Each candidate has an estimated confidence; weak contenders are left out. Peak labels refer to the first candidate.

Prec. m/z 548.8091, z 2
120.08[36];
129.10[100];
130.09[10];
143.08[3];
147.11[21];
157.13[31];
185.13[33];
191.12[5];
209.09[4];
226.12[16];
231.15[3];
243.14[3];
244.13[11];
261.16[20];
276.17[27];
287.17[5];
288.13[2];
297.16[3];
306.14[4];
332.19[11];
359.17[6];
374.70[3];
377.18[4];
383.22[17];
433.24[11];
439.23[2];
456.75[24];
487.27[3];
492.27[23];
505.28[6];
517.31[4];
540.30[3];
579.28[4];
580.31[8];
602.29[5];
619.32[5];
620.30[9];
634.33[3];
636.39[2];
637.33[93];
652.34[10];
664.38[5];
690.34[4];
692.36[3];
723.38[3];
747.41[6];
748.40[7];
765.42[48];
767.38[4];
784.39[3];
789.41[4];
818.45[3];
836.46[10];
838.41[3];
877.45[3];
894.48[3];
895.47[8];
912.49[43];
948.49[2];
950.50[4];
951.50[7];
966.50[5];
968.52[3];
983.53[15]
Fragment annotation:
mz,ion
147.11,y1
261.16,y2
433.24,y4
580.31,y5
637.33,y6
912.49,y8
456.75,y8^2
983.53,y9
492.27,y9^2
185.13,b2
332.19,b3
517.31,b5
664.38,b6
765.42,b7
383.22,b7^2
836.46,b8
950.50,b9
129.10,y1-H2O
130.09,y1-NH3
243.14,y2-H2O
244.13,y2-NH3
619.32,y6-H2O
620.30,y6-NH3
894.48,y8-H2O
895.47,y8-NH3
966.50,y9-NH3
747.41,b7-H2O
748.40,b7-NH3
374.70,b7-NH3^2
818.45,b8-H2O
157.13,a2
636.39,a6
540.30,precursor-NH3^2
276.17,int FK
288.13,int GFT-H2O
306.14,int GFT
377.18,int GFTA
120.08,immonium F
Top candidate: LAFKGFTANK (very high)
Modified residues: none | Formula: C52H81N13O13 | Mass error: -3.7 ppm | Share of listed intensity explained: 86% | Cleavages seen: 9 of 9 | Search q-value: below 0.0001 | Protein's organism: Flavobacterium johnsoniae | Measured neutral mass: 1095.604 Da

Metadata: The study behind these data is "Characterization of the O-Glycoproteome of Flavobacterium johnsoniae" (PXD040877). The sample under study is from Flavobacterium johnsoniae UW101. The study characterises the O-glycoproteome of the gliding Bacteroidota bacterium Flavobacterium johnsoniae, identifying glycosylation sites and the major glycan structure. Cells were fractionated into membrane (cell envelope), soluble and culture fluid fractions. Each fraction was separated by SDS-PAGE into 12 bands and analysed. Recorded for this sample: strain: UW101; extract: SDS-PAGE gel bands, trypsin digest. Proteins were cut into peptides with trypsin. Mass spectrometer used: Orbitrap Fusion Lumos.